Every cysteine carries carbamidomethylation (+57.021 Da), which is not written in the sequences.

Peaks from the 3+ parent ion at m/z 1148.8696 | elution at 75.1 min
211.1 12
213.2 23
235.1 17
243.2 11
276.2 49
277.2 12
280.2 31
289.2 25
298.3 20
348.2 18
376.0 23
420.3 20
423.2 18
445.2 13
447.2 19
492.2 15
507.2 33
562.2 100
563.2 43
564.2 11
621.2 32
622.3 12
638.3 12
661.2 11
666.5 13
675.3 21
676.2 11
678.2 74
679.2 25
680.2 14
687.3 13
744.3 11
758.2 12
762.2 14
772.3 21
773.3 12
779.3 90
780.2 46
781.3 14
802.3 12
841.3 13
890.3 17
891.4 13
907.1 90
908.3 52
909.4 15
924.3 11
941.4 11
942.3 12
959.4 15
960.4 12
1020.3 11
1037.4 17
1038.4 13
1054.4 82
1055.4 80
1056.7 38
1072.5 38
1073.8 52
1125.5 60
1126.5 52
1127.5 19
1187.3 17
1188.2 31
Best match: FQFSQSSFLPDYADPISFLEAFQTGNSMNR
Reliability: very high
Mods: none | Molecular formula: C156H222N38O49S | Monoisotopic mass: 3443.5769 Da | Precursor mass error: +2.9 ppm | Cleavages seen: 13 of 29 | Source protein: Dipeptide-binding protein DppE (dppE, P26906) | Observed mass: 3443.587 Da | Residues the ladder does not order: F1-Q2, S4-Q5, S6-F8, P10-E20, F22-Q23, N29-R30
Ion assignments: 276.2 -> b2 | 289.2 -> y2 | 420.3 -> y3 | 423.2 -> b3 | 492.2 -> b4-H2O | 507.2 -> y4 | 621.2 -> y5 | 622.3 -> y5 13C | 638.3 -> b5 | 661.2 -> y6-NH3 | 678.2 -> y6 | 679.2 -> y6 13C | 779.3 -> y7 | 780.2 -> y7 13C | 890.3 -> y8-NH3 | 941.4 -> b8-H2O | 959.4 -> b8 | 960.4 -> b8 13C | 1037.4 -> y9-NH3 | 1038.4 -> y9-NH3 13C | 1054.4 -> y9 | 1072.5 -> b9 | 1125.5 -> y10 | 1126.5 -> y10 13C | 1187.3 -> y21^2+ or b21-H2O^2+

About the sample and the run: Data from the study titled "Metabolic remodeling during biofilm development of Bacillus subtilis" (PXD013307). Taxonomy: Bacillus subtilis subsp. subtilis NCIB 3610 = ATCC 6051 = DSM 10. Experimental condition: strain: NCIB 3610; material: pellicle biofilm cells; time: 28 h. The digestion used trypsin. The peptide ions were fragmented by HCD. Low-resolution MS/MS; allow 0.5 m/z on fragment masses.